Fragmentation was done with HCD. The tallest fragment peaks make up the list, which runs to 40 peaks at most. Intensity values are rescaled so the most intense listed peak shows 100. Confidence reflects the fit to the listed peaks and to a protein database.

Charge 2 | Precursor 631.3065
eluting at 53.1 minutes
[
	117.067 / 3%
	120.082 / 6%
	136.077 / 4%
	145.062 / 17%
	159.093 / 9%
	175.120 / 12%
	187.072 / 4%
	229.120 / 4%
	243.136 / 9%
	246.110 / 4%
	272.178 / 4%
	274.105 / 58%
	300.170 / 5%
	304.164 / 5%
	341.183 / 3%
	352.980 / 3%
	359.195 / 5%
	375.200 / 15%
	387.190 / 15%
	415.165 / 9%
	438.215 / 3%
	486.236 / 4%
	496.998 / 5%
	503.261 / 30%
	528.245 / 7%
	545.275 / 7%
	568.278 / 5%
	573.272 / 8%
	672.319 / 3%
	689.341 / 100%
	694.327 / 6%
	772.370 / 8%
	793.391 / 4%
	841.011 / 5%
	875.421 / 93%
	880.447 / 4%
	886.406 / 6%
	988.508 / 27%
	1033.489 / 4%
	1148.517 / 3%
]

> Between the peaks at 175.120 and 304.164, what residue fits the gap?
The difference is 129.044, which corresponds to glutamate (E), residue mass 129.043.

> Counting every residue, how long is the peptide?
It contains 10 residues.

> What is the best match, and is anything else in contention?
1. SGELWWQAER (0.99)

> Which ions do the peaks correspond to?
175.120 -> y1, 304.164 -> y2, 375.200 -> y3, 503.261 -> y4, 689.341 -> y5, 875.421 -> y6, 438.215 -> y6^2+, 988.508 -> y7, 145.062 -> b2, 274.105 -> b3, 387.190 -> b4, 573.272 -> b5, 486.236 -> y4-NH3, 672.319 -> y5-NH3, 117.067 -> a2, 246.110 -> a3, 359.195 -> a4, 545.275 -> a5, 187.072 -> int(GE), 243.136 -> int(EL), 272.178 -> int(LW-CO), 300.170 -> int(LW), 159.093 -> Imm-W

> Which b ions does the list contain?
b2, b3, b4 and b5.

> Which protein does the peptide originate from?
T-cell surface glycoprotein CD4 (CD4, P01730), residues 235 to 244.

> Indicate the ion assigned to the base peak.
The peak at m/z 689.341 is assigned to y5, which represents the last 5 residues (WQAER), charge 1+.

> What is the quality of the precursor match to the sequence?
Referenced to the computed m/z of 631.3016, the error is +7.7 ppm.